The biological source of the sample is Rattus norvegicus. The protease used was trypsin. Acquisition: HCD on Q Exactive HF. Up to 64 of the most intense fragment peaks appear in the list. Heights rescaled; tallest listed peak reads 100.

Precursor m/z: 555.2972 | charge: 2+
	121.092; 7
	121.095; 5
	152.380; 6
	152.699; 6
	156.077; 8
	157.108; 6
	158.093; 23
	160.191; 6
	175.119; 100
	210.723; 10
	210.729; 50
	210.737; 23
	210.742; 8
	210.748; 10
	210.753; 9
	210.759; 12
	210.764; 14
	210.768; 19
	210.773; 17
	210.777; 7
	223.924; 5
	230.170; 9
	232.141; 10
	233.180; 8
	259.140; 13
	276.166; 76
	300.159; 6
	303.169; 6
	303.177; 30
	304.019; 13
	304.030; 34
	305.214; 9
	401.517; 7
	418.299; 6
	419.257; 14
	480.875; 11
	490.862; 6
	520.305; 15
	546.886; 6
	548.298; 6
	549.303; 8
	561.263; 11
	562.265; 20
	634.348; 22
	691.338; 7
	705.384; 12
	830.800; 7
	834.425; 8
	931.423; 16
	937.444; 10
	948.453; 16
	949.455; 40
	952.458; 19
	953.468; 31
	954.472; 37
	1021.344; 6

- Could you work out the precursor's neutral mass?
  1108.580 Da, from (m/z − 1.00728) × 2.

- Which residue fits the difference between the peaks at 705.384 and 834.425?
  The spacing of 129.041 matches glutamate (E), whose residue mass is 129.043.

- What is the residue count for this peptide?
  Residue count: 7.

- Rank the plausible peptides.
  [TMTpro]-NTNAETR
Estimated confidence: 0.99
Other candidates: n/a

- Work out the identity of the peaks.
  {"175.119": "y1", "276.166": "y2", "691.338": "y6", "419.257": "b1", "520.305": "b2", "634.348": "b3", "705.384": "b4", "834.425": "b5", "157.108": "y1-H2O", "158.093": "y1-NH3", "259.140": "y2-NH3", "305.214": "tag ion"}

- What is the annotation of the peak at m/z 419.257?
  m/z 419.257 is labelled b1, which refers to the first residue (N), charge 1+.

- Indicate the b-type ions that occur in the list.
  b1, b2, b3, b4 and b5.

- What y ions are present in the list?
  y1, y2 and y6.

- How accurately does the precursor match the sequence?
  Error +0.1 ppm vs. calculated m/z 555.2971.